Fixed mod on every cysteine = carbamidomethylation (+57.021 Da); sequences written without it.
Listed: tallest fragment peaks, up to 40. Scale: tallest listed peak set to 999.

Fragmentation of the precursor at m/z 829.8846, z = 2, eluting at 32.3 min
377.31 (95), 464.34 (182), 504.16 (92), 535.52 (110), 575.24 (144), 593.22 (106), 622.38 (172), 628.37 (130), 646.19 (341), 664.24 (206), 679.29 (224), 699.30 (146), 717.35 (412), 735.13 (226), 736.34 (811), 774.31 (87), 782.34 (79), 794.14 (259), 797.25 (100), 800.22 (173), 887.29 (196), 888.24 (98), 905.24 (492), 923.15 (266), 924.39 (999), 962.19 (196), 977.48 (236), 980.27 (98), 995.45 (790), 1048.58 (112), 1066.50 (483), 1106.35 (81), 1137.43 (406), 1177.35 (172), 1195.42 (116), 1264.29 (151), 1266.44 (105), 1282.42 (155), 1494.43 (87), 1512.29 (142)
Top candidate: GTSFEAAATSGGSASSE[Methyl]K
Reliability: 0.85
Formula: C67H107N19O30; Calculated mass: 1657.7431 Da; Mass error: +6.9 ppm; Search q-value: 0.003; From protein: Electron transfer flavoprotein subunit alpha, mitochondrial (Etfa, Q99LC5); Residues: 170-187; Species: Mus musculus
Identified fragments:
377.31 95 y3
464.34 182 y4
504.16 92 b5-H2O
535.52 110 n/a
575.24 144 b6-H2O
593.22 106 b6
622.38 172 y6
628.37 130 n/a
646.19 341 b7-H2O
664.24 206 b7
679.29 224 y7
699.30 146 n/a
717.35 412 b8-H2O
735.13 226 b8
736.34 811 y8
774.31 87 n/a
782.34 79 n/a
794.14 259 n/a
797.25 100 n/a
800.22 173 n/a
887.29 196 n/a
888.24 98 n/a
905.24 492 b10-H2O
923.15 266 b10
924.39 999 y10
962.19 196 n/a
977.48 236 y11-H2O
980.27 98 b11
995.45 790 y11
1048.58 112 n/a
1066.50 483 y12
1106.35 81 b13-H2O
1137.43 406 y13
1177.35 172 b14-H2O
1195.42 116 b14
1264.29 151 n/a
1266.44 105 y14
1282.42 155 b15
1494.43 87 n/a
1512.29 142 n/a

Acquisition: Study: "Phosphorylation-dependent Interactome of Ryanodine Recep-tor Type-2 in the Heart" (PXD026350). Species sampled: Mus musculus. The digestion used trypsin. For these measurements the instrument was LTQ Orbitrap Discovery and fragmentation was done by CID. The fragment scans are low resolution (about ±0.5 m/z).